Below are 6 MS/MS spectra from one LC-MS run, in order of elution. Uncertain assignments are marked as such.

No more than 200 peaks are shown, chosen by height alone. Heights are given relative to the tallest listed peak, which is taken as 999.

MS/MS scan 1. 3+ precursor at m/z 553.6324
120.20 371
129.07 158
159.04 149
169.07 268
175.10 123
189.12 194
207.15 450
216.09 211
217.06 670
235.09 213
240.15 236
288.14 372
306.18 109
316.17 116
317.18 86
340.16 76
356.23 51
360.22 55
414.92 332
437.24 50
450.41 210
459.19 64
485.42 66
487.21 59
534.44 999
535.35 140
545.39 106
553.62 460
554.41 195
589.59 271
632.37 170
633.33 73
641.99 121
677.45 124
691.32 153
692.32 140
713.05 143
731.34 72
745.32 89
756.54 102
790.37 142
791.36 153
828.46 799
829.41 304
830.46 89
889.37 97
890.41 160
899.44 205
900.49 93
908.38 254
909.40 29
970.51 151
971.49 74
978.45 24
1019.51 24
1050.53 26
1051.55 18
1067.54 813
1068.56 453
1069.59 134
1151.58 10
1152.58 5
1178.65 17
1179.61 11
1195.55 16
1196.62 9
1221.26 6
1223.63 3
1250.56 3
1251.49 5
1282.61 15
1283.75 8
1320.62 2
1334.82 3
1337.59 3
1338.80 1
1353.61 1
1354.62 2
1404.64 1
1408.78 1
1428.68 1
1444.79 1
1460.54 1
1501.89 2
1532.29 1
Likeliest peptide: FSAASQPAAPVTKEVR
Assignment confidence: very strong, 99%
PTMs: none
Mass error: -2.0 ppm
Assignments:
  120.20 immonium F
  175.10 y1
  189.12 b4^2+
  207.15 a2
  217.06 b2-H2O
  235.09 b2
  288.14 b3-H2O
  306.18 b3
  360.22 b4-NH3
  414.92 y7^2+
  450.41 y8^2+
  534.44 y10^2+
  632.37 y5
  633.33 y5 M+1
  641.99 y12^2+
  677.45 y13^2+
  713.05 y14^2+
  731.34 y6
  756.54 y15^2+
  828.46 y7
  829.41 y7 M+1
  899.44 y8
  900.49 y8 M+1
  970.51 y9
  971.49 y9 M+1
  1050.53 y10-NH3
  1051.55 y10-NH3 M+1
  1067.54 y10
  1068.56 y10 M+1

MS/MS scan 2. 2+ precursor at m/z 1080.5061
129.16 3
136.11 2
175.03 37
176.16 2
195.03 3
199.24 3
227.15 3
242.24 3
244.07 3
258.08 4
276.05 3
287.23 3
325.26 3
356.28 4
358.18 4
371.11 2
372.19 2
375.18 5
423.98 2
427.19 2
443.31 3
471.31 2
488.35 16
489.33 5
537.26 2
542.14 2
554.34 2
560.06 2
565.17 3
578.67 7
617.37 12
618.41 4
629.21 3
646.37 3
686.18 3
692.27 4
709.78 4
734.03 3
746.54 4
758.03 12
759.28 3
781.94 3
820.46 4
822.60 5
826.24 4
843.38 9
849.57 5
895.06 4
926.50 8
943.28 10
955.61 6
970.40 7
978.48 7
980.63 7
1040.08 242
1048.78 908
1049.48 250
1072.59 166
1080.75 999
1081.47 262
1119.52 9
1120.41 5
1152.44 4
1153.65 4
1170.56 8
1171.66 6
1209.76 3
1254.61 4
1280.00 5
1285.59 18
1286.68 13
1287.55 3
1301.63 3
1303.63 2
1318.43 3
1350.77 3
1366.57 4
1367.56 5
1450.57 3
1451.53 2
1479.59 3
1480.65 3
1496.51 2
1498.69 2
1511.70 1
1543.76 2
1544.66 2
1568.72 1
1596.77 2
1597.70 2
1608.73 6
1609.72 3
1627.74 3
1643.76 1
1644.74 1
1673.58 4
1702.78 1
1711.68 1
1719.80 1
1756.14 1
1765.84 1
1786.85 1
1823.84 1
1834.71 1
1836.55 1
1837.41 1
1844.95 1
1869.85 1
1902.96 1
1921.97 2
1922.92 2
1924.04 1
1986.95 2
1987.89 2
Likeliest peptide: QM(ox)LQEMGREPTPEELAER
Assignment confidence: moderate, 75%
Alternatives: QMLQEM(ox)GREPTPEELAER [very weak, 15%]
The doubt is over which residue is modified.
Assignments, assuming the first:
  175.03 y1

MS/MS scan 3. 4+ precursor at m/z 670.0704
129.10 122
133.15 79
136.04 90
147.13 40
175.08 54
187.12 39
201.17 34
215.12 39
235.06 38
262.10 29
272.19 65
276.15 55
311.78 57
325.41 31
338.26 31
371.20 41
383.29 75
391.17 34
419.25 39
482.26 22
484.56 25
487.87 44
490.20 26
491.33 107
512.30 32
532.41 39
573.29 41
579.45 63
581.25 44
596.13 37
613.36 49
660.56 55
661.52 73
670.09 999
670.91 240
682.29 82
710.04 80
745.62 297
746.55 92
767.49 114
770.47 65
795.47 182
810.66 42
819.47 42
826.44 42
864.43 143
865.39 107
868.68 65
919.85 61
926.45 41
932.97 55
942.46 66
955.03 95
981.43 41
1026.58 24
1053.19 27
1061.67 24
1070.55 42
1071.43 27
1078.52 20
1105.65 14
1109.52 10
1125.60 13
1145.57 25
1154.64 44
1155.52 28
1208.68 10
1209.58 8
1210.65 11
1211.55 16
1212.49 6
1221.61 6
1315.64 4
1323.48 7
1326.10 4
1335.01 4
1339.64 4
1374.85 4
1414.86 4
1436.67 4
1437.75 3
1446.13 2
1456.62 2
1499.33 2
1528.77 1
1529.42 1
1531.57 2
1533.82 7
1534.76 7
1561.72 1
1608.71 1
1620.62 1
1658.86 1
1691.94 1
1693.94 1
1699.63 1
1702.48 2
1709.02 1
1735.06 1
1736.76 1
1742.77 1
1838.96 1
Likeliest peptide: VRTHGVDTDYPLDHEFITGGEYR
Assignment confidence: very strong, 99%
PTMs: none
Mass error: -1.6 ppm
Assignments:
  136.04 immonium Y
  175.08 y1
  276.15 b5^2+
  338.26 y2
  383.29 b7^2+
  482.26 b9-H2O^2+
  491.33 b9^2+
  512.30 y13^3+
  579.45 b15^3+
  581.25 y5
  682.29 y6
  710.04 y12-H2O^2+ or y18^3+
  767.49 y13^2+
  795.47 y7
  868.68 b15^2+
  932.97 b16-H2O^2+
  942.46 y8
  981.43 b9
  1208.68 y10
  1209.58 y10 M+1
  1211.55 y21^2+
  1323.48 y11
  1436.67 y12
  1437.75 y12 M+1
  1533.82 y13
  1534.76 y13 M+1

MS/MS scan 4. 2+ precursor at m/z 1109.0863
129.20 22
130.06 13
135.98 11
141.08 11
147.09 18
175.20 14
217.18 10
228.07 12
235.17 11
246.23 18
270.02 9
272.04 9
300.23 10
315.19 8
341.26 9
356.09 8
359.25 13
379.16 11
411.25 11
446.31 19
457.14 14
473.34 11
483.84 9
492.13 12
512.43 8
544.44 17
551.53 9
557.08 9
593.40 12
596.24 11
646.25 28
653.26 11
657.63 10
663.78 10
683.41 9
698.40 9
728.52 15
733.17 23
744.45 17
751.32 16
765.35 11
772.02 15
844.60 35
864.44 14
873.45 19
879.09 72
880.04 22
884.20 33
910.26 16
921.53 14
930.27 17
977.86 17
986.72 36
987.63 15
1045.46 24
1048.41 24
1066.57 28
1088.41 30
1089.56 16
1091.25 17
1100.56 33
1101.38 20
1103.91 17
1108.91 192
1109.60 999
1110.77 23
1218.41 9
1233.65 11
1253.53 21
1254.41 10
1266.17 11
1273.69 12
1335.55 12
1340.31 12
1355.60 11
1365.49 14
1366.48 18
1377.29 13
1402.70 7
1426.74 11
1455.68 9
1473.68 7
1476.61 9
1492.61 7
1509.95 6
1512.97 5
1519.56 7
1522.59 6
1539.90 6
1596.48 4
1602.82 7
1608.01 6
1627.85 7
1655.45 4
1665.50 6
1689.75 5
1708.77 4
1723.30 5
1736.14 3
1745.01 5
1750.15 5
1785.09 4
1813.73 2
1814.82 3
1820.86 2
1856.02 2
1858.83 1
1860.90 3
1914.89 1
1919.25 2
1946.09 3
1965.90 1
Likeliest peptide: STGEAVRSQNVMAAASIANIVK
Assignment confidence: very strong, 99%
PTMs: none
Mass error: -0.1 ppm
From protein: T-complex protein 1 subunit alpha (Tcp1, P11983)
Assignments:
  129.20 y1-H2O
  147.09 y1
  341.26 y3-H2O
  359.25 y3
  446.31 b5
  473.34 y4
  544.44 y5
  657.63 y6
  683.41 b7-H2O
  744.45 y7
  1088.41 y11
  1089.56 y11 M+1
  1100.56 prec-H2O^2+
  1402.70 b14
  1455.68 b15-H2O
  1473.68 b15
  1745.01 b18
  1858.83 b19

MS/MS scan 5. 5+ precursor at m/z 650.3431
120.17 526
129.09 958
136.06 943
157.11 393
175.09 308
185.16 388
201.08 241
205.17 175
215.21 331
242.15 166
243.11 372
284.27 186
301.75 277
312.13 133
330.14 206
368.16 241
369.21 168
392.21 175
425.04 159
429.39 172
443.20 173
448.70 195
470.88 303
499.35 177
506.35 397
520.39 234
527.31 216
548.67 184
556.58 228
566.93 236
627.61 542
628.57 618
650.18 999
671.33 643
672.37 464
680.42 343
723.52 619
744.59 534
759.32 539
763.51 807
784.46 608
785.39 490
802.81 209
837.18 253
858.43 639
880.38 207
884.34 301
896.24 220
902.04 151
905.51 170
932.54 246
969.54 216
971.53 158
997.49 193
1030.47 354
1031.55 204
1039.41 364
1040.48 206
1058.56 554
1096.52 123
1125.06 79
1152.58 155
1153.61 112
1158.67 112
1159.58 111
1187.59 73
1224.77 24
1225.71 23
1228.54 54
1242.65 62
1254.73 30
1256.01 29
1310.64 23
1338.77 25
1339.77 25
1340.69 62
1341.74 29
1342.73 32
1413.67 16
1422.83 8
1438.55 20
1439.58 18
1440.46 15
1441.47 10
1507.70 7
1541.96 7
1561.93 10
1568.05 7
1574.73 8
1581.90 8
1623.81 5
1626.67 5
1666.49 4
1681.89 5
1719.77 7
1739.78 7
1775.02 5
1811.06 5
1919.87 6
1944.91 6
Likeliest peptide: M(ox)RTSQYLLSTLKETPADAEVISHQLMLR
Assignment confidence: strong, 90%
PTMs: oxidation on M1
Mass error: +1.6 ppm
Assignments:
  120.17 a1
  136.06 immonium Y
  157.11 y1-H2O
  175.09 y1
  392.21 b6^2+
  443.20 y7^2+
  448.70 b7^2+
  499.35 y8^2+
  527.31 y14^3+
  548.67 b9^2+ or y9^2+
  784.46 b13^2+
  884.34 y7
  896.24 b7
  905.51 y16^2+
  969.54 y17^2+
  997.49 y8
  1096.52 b9 or y9
  1310.64 b11
  1438.55 b12
  1439.58 b12 M+1

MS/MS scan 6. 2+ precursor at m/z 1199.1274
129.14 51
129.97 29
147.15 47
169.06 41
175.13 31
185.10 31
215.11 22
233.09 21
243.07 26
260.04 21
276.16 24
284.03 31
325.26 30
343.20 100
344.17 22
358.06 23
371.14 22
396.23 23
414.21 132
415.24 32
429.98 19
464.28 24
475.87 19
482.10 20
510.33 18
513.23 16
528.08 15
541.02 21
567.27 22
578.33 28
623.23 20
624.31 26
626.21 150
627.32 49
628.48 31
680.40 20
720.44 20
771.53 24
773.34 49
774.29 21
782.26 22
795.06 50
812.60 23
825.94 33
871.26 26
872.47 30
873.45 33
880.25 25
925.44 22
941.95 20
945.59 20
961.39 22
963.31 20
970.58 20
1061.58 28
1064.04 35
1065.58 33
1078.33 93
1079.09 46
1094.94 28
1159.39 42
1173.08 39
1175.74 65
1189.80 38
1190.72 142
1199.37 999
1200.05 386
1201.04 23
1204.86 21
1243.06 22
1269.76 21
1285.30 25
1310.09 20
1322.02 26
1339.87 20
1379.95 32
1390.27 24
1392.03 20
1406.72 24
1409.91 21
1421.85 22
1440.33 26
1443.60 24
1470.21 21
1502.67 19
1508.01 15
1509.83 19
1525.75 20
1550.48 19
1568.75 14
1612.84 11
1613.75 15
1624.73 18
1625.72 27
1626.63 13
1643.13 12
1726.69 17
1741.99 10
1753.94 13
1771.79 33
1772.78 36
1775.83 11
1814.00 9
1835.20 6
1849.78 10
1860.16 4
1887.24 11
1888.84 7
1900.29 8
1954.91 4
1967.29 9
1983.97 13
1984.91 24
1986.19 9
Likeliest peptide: ELPGLIADGRDMGTVVFPDAPVK
Assignment confidence: strong, 90%
PTMs: none
Mass error: -0.3 ppm
Assignments:
  129.14 y1-H2O
  147.15 y1
  215.11 a2
  243.07 b2
  325.26 y3-H2O
  343.20 y3
  396.23 y4-H2O
  414.21 y4
  415.24 y4 M+1
  510.33 b5
  623.23 b6
  626.21 y6
  627.32 y6 M+1
  773.34 y7
  774.29 y7 M+1
  795.06 y15^2+
  872.47 y8
  1078.33 y21^2+
  1525.75 b15
  1624.73 b16
  1771.79 b17
  1772.78 b17 M+1

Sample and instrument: Digestion: trypsin. Instrument used: Orbitrap Fusion. Fragmentation used: HCD. MS2 resolution: low (0.5 m/z tolerance).